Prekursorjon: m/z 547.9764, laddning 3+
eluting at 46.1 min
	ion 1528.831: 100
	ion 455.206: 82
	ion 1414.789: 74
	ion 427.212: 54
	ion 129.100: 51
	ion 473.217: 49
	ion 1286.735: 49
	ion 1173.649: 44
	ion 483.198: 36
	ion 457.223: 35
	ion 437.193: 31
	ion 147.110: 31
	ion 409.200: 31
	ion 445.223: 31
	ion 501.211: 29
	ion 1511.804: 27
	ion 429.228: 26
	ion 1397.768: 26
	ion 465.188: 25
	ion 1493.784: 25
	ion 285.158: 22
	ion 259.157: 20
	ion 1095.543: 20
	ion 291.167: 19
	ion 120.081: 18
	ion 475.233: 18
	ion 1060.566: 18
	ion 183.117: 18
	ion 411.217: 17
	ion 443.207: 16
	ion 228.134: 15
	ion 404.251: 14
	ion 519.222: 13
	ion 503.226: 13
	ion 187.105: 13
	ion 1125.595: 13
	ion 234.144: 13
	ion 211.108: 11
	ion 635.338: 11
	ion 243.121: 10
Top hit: LNQLLRIEEELGSK [0.99]
PTMs: none
Calculated mass: 1640.9097 Da
Share of listed intensity explained: 35%
Bonds covered: 8 of 13
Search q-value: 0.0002
Observed mass: 1640.907 Da
Residues whose order the peaks leave open: R6-E10, S13-K14
Peak labels:
ion	m/z
y(13)+	1528.831
y(12)+	1414.789
y(11)+	1286.735
y(10)+	1173.649
y(13)-NH3+	1511.804
y(12)-NH3+	1397.768
y(3)+	291.167
y(9)+	1060.566
b(2)+	228.134
y(4)+	404.251
y(2)+	234.144
b(2)-NH3+	211.108

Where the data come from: Cleaved with trypsin.